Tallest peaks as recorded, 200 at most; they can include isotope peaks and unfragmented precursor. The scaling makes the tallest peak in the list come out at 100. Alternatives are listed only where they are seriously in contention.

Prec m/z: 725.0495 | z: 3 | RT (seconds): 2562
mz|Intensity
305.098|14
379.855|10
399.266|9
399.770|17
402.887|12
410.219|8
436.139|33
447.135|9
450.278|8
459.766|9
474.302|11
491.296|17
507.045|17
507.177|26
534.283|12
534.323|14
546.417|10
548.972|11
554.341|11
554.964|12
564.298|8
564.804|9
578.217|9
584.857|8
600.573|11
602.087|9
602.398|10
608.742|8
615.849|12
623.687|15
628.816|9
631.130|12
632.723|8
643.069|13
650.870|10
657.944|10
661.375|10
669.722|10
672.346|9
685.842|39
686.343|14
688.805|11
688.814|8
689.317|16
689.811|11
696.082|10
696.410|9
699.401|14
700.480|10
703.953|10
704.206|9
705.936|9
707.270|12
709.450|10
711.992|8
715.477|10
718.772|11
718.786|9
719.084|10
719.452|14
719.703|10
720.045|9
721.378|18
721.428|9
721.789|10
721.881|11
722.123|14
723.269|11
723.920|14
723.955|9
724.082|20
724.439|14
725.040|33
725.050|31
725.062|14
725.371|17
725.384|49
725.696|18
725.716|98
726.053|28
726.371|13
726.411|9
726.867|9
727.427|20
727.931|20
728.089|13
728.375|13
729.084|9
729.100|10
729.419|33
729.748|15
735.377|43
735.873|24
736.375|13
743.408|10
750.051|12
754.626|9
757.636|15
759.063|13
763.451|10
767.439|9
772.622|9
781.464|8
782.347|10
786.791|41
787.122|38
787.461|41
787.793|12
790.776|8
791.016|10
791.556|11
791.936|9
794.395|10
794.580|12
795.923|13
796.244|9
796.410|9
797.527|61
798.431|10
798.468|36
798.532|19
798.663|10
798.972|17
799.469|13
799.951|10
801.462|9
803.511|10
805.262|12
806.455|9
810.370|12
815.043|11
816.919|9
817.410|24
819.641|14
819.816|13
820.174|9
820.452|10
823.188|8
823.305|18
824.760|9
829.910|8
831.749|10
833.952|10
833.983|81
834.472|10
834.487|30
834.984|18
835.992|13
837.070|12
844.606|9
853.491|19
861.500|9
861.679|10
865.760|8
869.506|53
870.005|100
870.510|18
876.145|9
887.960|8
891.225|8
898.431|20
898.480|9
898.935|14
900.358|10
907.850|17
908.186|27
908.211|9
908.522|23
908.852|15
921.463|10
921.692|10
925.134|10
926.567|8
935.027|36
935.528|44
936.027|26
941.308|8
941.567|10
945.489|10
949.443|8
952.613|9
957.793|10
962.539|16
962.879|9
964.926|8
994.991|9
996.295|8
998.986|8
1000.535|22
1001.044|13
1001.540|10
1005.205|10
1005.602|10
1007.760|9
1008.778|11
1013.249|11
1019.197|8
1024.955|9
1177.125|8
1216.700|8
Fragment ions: y4+ at 474.302 | y6+ +IL at 700.480 | y7+ +P at 797.527 | y7++ at 399.266 | y8+ +E at 926.567 | y10++ +NK at 584.857 | y12++ +ER at 727.427 | y14++ +AA at 798.468 | y15++ +A at 833.983 | y16++ +A at 869.506 | y17++ +M at 935.027 | y17+++ at 623.687 | y18++ +M at 1000.535 | b2+ +[Acetyl]-MM at 305.098 | b3+ +M at 436.139 | b4+ +A at 507.177 | b5+ +A at 578.217 | b12++ at 688.805 | prec+++ at 725.050 | prec+++ isotope at 725.384 | prec+++ 2nd isotope at 725.716 | prec+++ 3rd isotope at 726.053 | y12++ isotope at 727.931 | y7+ isotope at 798.532 | y14++ isotope at 798.972 | y14++ 2nd isotope at 799.469 | y15++ isotope at 834.487 | y15++ 2nd isotope at 834.984 | y16++ isotope at 870.005 | y16++ 2nd isotope at 870.510 | y17++ isotope at 935.528 | y17++ 2nd isotope at 936.027 | y18++ isotope at 1001.044 | y18++ 2nd isotope at 1001.540
Leading candidate: [Acetyl]-MMMAAAAERNKEPILSVLR [almost certain]
Elemental formula: C92H161N27O27S3
Theoretical neutral mass: 2172.1217 Da
Protein match: Methyltransferase-like 26 (Mettl26, Q9DCS2)
Residues: 1-19
Order not fixed by the main ion series: E8-R9, N10-K11, S16-R19

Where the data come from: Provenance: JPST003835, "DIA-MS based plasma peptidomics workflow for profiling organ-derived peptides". In terms of species, the sample is from Mus musculus. The sample: material: kidney; extract: endogenous peptide extract. The spectra come from peptides that were not subjected to protease digestion. Tandem mass spectra were obtained on timsTOF HT.